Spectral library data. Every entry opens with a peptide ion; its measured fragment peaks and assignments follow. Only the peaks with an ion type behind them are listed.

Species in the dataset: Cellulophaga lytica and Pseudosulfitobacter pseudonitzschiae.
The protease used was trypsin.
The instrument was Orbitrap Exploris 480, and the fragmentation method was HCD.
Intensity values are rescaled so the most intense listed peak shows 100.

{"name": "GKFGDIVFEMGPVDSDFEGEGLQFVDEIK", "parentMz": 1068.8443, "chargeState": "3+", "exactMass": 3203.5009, "mzs": [120.081, 129.102, 130.087, 147.113, 186.125, 260.197, 277.119, 312.156, 320.127, 504.267, 514.217, 603.334, 618.325, 717.394, 750.403, 847.893, 861.438, 864.461, 878.464, 991.549, 993.509, 1012.479, 1048.568, 1124.551, 1177.610, 1181.575, 1234.636, 1363.666, 1377.695, 1510.746], "intensities": [35, 22, 11, 22, 11, 19, 18, 13, 11, 57, 13, 32, 32, 46, 65, 12, 18, 31, 44, 18, 26, 17, 75, 36, 20, 32, 100, 42, 16, 13], "label": ["imm F", "y1-H2O+", "y1-NH3+", "y1+", "b2+", "y2+", "FE internal", "PVD internal", "FGD internal", "y4+", "PVDSD internal", "y5+", "b6+", "b7+", "y6+", "b16++", "y7-NH3+", "b8+", "y7+", "y8+", "b9+", "y18++", "y9+", "b10+", "y10+", "b11+", "y11+", "y12+", "b13+", "y13+"]}
ID confidence: near certain, 99%